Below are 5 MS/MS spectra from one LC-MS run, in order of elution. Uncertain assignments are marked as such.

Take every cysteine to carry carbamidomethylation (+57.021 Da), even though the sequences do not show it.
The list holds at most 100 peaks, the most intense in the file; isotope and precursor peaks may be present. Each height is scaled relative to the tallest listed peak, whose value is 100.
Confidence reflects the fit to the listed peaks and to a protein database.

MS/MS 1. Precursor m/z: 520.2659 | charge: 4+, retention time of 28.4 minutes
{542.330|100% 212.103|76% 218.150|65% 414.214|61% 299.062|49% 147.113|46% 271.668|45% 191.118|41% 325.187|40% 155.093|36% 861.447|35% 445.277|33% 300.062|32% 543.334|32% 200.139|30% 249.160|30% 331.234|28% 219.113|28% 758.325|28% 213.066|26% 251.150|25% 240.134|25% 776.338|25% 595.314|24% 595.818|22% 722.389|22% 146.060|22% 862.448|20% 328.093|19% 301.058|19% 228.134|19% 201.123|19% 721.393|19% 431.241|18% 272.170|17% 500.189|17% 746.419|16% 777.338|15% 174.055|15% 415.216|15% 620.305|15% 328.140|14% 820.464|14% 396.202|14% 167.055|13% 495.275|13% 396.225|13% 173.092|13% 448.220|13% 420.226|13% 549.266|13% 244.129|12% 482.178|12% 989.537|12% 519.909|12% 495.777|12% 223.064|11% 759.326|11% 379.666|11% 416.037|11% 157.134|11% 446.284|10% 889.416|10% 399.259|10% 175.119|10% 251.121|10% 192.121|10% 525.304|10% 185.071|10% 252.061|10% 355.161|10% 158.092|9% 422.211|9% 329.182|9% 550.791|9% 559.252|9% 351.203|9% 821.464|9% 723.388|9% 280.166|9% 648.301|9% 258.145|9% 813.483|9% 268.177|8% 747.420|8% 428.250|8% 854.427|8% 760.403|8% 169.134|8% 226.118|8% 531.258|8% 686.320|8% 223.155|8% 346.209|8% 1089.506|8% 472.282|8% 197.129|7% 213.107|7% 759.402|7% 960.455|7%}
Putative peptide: YLHW[Trp->Kynurenin]GDLAEKDGFPNIAK - 85% or something unlisted - 15%
Modifications: oxidation to kynurenine on W4; Formula: C96H140N24O28; Protein match: Rubrerythrin (Cthe_1771, A3DGB3)
Annotation: 147.113 y1, 200.139 y2-H2O, 201.123 y2-NH3, 218.150 y2, 249.160 a2, 271.668 y5(2+), 272.170 y5(2+) M+1, 325.187 int. PNI, 329.182 int. AEK, 331.234 y3, 379.666 b6-H2O(2+), 396.202 b3-H2O, 396.225 int. PNIA, 414.214 b3, 415.216 b3 M+1, 428.250 y4-NH3, 445.277 y4, 446.284 y4 M+1, 448.220 int. KDGF, 495.275 y9(2+), 495.777 y9(2+) M+1, 500.189 int. HW[Trp->Kynurenin]GD, 525.304 y5-NH3, 542.330 y5, 543.334 y5 M+1, 550.791 y10-H2O(2+), 595.314 y11(2+), 595.818 y11(2+) M+1, 686.320 b12-H2O(2+), 746.419 y7, 747.420 y7 M+1, 758.325 b6-H2O, 759.326 b6-H2O M+1, 776.338 b6, 777.338 b6 M+1, 861.447 y8, 862.448 y8 M+1, 889.416 b7, 960.455 b8, 989.537 y9, 1089.506 b9

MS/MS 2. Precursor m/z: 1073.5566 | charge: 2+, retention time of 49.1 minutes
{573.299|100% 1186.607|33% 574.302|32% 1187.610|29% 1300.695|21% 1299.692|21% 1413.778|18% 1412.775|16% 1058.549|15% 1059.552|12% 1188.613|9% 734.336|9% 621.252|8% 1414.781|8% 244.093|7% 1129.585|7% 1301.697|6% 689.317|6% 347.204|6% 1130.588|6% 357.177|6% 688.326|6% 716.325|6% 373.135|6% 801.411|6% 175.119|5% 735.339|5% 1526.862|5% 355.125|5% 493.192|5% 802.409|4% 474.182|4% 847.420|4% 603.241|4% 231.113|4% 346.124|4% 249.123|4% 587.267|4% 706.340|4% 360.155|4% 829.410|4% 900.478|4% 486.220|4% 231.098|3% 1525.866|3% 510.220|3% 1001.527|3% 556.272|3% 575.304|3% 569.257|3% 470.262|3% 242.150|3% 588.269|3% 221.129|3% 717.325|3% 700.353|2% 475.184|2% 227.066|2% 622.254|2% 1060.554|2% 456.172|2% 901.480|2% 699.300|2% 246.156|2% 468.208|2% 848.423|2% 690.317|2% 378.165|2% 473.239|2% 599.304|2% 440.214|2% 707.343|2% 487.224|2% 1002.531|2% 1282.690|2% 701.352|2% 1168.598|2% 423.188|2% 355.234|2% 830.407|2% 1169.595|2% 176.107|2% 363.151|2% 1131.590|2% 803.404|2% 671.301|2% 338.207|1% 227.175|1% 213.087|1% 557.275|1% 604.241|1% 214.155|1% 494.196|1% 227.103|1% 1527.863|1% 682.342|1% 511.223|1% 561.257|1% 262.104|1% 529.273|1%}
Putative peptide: no confident match

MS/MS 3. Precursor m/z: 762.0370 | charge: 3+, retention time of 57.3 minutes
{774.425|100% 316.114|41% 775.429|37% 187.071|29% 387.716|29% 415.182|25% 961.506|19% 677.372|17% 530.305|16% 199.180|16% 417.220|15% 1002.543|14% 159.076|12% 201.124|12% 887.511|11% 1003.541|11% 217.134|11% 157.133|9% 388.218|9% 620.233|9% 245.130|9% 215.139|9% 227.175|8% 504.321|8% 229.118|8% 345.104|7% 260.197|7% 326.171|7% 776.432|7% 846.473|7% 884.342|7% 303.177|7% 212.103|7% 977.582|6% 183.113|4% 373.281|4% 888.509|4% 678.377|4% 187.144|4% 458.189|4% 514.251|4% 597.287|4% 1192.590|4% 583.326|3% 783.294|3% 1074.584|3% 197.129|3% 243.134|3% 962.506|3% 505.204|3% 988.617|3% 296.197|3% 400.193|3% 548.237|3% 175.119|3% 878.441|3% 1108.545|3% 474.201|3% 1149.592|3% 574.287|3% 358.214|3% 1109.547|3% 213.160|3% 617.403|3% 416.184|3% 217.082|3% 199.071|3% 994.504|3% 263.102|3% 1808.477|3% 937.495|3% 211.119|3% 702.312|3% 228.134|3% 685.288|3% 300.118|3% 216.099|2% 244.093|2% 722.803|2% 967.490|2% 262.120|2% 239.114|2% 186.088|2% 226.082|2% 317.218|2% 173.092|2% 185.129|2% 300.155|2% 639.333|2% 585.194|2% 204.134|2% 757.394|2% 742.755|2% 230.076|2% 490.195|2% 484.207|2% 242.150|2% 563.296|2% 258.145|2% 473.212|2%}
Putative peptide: DAEVVTYN[Deamidated]GANFDIPFINQR - 75% or DAEVVTYNGAN[Deamidated]FDIPFINQR - 10% or something unlisted - 15%
Protein match: Conserved protein (COPRO5265_1265, B5Y9X0)
Annotation (best match): 159.076 a2, 175.119 y1, 183.113 int. VT-H2O, 186.088 int. AN, 187.071 b2, 201.124 int. VT, 217.134 int. PF-CO, 228.134 int. IN, 229.118 int. EV, 244.093 int. N[Deamidated]GA, 245.130 int. PF, 262.120 int. NF, 263.102 int. FD, 300.155 int. AEV, 303.177 y2, 316.114 b3, 326.171 int. DIP, 358.214 int. IPF, 387.716 y6(2+), 388.218 y6(2+) M+1, 400.193 y3-NH3, 415.182 b4, 416.184 b4 M+1, 417.220 y3, 514.251 b5, 530.305 y4, 597.287 b6-H2O, 677.372 y5, 678.377 y5 M+1, 757.394 y6-NH3, 774.425 y6, 775.429 y6 M+1, 776.432 y6 M+2, 887.511 y7, 888.509 y7 M+1, 1002.543 y8, 1003.541 y8 M+1

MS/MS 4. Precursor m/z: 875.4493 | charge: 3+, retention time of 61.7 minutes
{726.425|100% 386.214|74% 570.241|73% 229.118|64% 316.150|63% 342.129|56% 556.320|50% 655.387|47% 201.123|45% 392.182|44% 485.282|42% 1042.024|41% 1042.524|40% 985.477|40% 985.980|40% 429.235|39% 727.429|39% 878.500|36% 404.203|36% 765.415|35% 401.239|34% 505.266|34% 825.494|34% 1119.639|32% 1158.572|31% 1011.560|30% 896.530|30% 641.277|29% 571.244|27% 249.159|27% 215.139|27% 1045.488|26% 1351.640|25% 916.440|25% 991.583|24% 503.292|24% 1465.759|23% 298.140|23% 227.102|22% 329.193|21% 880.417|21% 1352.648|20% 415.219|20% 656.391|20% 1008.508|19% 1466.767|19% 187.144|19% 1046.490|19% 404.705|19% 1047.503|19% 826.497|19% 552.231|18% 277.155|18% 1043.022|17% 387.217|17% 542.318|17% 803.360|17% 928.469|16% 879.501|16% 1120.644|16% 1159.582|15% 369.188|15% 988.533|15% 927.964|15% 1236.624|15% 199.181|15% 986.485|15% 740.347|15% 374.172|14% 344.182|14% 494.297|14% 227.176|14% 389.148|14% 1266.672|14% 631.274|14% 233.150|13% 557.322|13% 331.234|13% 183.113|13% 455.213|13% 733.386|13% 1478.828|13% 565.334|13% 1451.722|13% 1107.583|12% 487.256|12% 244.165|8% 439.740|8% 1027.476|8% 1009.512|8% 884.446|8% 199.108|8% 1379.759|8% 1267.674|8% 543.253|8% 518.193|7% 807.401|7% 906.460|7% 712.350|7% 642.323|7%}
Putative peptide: TLEALCDIEIPEDLDAVAVAVGPGR picked at isotope +1 - 99%
Modifications: only the fixed ones; Formula: C113H187N29O40S; Protein match: Glycoprotease family (COPRO5265_0632, B5Y890)
Annotation: 187.144 a2, 215.139 b2, 329.193 y3, 342.129 int. PED, 344.182 b3, 369.188 y4-NH3, 386.214 y4, 387.217 y4 M+1, 389.148 int. LCD, 415.219 b4, 455.213 int. IPED, 485.282 y5, 518.193 int. CDIE, 556.320 y6, 557.322 y6 M+1, 570.241 int. PEDLD, 571.244 int. PEDLD M+1, 641.277 int. PEDLDA, 655.387 y7, 656.391 y7 M+1, 726.425 y8, 727.429 y8 M+1, 733.386 y15(2+), 803.360 b7, 825.494 y9, 826.497 y9 M+1, 896.530 y10, 916.440 b8, 1011.560 y11, 1027.476 b9-H2O, 1045.488 b9, 1046.490 b9 M+1, 1158.572 b10, 1159.582 b10 M+1, 1465.759 y15, 1466.767 y15 M+1

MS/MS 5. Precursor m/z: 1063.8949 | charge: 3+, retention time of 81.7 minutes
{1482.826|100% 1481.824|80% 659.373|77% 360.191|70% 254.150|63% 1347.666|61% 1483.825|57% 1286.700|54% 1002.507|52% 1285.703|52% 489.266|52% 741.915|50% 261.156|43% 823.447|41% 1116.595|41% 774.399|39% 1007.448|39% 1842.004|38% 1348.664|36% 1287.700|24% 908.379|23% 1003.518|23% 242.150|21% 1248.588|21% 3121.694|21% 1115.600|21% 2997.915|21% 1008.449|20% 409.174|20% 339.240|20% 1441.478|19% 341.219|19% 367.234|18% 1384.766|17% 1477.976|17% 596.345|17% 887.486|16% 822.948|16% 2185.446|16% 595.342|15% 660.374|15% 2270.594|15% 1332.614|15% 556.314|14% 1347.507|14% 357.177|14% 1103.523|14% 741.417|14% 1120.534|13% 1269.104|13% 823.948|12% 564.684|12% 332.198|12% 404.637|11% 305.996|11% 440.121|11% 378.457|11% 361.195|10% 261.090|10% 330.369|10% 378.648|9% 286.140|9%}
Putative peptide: GLADYMEQVLQVPVYPVGLLDIDGIDINK picked at isotope +2 - 99%
Modifications: none; Formula: C145H231N33O45S; Protein match: Type IV pilus assembly protein PilM (Cthe_0184, A3DBU6)
Annotation: 242.150 b3, 254.150 int. PVG, 261.090 int. ME, 261.156 y2, 286.140 int. IDG, 341.219 int. QVL, 357.177 b4, 360.191 int. PVY, 361.195 int. PVY M+1, 367.234 int. PVGL, 489.266 y4, 556.314 int. PVYPV, 595.342 int. PVGLLD, 596.345 int. PVGLLD M+1, 659.373 y6, 660.374 y6 M+1, 741.417 y14(2+), 741.915 y14(2+) M+1, 774.399 y7, 822.948 y15(2+), 823.447 y15(2+) M+1, 823.948 y15(2+) M+2, 887.486 y8, 908.379 b8, 1002.507 y9, 1003.518 y9 M+1, 1007.448 b9, 1008.449 b9 M+1, 1103.523 b10-NH3, 1115.600 y10, 1116.595 y10 M+1, 1120.534 b10, 1248.588 b11, 1285.703 y12, 1286.700 y12 M+1, 1287.700 y12 M+2, 1347.666 b12, 1348.664 b12 M+1, 1384.766 y13, 1481.824 y14, 1482.826 y14 M+1, 1483.825 y14 M+2

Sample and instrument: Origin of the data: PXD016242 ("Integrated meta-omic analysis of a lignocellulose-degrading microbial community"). Protein digestion was performed with trypsin. The fragmentation method was HCD, and the measurements were made on Q Exactive.